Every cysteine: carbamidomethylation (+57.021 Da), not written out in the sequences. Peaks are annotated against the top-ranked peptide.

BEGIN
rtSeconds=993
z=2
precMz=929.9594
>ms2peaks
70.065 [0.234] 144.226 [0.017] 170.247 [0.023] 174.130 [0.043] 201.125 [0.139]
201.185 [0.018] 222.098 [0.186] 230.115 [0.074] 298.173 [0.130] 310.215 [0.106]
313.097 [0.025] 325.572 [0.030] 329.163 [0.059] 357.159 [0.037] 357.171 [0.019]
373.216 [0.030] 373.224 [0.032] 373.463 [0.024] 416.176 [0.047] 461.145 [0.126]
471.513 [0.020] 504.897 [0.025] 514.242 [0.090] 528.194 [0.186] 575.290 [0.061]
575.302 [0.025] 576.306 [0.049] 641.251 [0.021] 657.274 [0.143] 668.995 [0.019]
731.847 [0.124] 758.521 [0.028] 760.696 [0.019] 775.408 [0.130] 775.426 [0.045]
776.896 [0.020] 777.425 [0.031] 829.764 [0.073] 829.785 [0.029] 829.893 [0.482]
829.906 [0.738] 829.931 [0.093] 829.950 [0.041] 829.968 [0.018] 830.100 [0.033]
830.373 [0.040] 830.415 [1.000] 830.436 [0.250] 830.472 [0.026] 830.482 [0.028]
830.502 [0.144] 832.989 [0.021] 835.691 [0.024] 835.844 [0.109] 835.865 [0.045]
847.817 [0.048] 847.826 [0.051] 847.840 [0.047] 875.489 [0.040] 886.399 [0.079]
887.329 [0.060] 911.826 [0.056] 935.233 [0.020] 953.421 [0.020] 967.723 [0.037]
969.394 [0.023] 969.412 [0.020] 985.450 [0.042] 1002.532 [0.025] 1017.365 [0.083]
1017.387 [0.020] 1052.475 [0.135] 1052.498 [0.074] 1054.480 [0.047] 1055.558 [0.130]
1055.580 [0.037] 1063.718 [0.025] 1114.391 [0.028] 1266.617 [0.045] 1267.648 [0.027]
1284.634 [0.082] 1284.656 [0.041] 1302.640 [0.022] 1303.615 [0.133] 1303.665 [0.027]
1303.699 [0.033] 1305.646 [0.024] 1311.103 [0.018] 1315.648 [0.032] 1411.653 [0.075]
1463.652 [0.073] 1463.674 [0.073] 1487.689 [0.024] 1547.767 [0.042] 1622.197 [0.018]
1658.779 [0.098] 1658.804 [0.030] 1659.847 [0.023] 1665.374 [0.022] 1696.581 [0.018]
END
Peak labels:
m/z 373.216: y3
m/z 575.302: y5
m/z 775.408: y7
m/z 1002.532: y9
m/z 1302.640: y12
m/z 731.847: y13(2+)
m/z 1658.804: y15
m/z 829.906: y15(2+)
m/z 201.125: b2
m/z 298.173: b3
m/z 985.450: b9
m/z 1284.634: b12
m/z 1266.617: b12-18
m/z 310.215: internal IPV
m/z 357.159: internal PVC
m/z 461.145: internal CGQD
m/z 70.065: Imm-P
Possible identities:
- SIPVCGQDQVTVAMTPR (confidence 98%)
Modifications: only the fixed ones; Elemental formula: C77H131N23O26S2; Theoretical neutral mass: 1857.9077 Da; Precursor error: -1.9 ppm; Cleavages seen: 9 of 16; Species: Homo sapiens; Cleavage: one end was not made by the enzyme; Residues the ladder does not order: S1-I2, G6-D8, T11-V12, A13-M14, T15-R17

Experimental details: The sample material stems from Homo sapiens. Enzyme: trypsin. The experiment used CID for fragmentation.